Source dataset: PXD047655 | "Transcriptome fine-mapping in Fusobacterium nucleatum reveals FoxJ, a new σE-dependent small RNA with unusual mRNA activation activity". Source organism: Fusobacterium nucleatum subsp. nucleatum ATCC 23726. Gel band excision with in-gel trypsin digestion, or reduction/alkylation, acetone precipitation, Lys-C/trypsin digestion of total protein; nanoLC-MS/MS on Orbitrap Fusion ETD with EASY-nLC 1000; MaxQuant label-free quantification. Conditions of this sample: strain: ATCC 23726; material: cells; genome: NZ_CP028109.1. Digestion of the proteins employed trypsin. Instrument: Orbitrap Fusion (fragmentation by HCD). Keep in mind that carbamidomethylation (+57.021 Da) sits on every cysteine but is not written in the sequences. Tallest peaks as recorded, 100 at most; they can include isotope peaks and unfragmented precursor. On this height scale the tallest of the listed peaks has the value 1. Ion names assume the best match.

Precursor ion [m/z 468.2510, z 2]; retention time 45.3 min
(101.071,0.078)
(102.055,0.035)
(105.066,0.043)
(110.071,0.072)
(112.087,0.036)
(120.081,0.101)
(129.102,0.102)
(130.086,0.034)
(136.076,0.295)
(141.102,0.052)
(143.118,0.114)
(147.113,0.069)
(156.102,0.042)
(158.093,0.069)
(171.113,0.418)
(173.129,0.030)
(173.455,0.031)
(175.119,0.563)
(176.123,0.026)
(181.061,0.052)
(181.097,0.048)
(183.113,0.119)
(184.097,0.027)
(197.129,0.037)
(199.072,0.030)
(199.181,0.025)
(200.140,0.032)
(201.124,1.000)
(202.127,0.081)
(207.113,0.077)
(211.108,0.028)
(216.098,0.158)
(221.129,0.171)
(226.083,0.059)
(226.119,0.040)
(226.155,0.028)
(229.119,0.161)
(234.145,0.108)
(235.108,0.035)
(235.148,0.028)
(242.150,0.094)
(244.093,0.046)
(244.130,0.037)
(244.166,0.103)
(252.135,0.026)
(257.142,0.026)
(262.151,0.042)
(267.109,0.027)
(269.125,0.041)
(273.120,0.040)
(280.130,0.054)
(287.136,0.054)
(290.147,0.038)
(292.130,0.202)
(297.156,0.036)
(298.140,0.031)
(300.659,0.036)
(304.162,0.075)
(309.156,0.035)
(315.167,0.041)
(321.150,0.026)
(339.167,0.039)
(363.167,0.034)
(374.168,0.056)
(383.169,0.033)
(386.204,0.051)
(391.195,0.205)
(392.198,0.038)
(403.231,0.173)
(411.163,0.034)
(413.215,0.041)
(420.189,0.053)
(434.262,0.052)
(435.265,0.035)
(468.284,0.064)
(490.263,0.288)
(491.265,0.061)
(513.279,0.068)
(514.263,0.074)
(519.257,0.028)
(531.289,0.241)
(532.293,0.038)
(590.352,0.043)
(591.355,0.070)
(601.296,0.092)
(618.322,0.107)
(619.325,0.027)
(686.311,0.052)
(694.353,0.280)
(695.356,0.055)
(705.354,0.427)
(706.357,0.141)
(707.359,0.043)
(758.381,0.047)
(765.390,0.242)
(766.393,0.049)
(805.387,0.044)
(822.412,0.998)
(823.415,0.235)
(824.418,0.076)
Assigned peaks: y7 822.412 | y1 175.119 | b2 171.113 | imm. Y 136.076 | y5 694.353 | y6 765.390 | y4 531.289 | y7 iso1 823.415 | int YQ 292.130 | y3 403.231 | a2 143.118 | b3 242.150 | imm. Q 101.071 | int AY-CO 207.113 | y7 iso2 824.418 | y2 304.162 | y4-NH3 514.263 | y1-NH3 158.093 | y4-H2O 513.279 | y5 iso1 695.356 | y2-NH3 287.136 | int GAYQ 420.189 | y3-NH3 386.204 | y6 iso1 766.393 | y7-NH3 805.387 | y5-NH3^2 339.167 | y4 iso1 532.293 | imm. R-NH3 112.087 | int AY 235.108 | imm. E 102.055 | int AYQ 363.167 | y1 iso1 176.123 | y4-H2O^2 257.142
Possible identities: {"IGAYQVER": "high, 99%"}
Modified residues: none; Calculated monoisotopic mass: 934.4872 Da; Precursor error: +0.2 ppm; Matched intensity: 48%; Backbone bonds with an ion: 7 of 7; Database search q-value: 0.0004; Measured neutral mass: 934.487 Da; Order not shown by the fragments: none
Looks chimeric with: DLSQVTDR, 2+, precursor 467.24. Ions: b2 229.119 | y2 290.147 | y3 391.195 | y4 490.263 | y5 618.322 | y6 705.354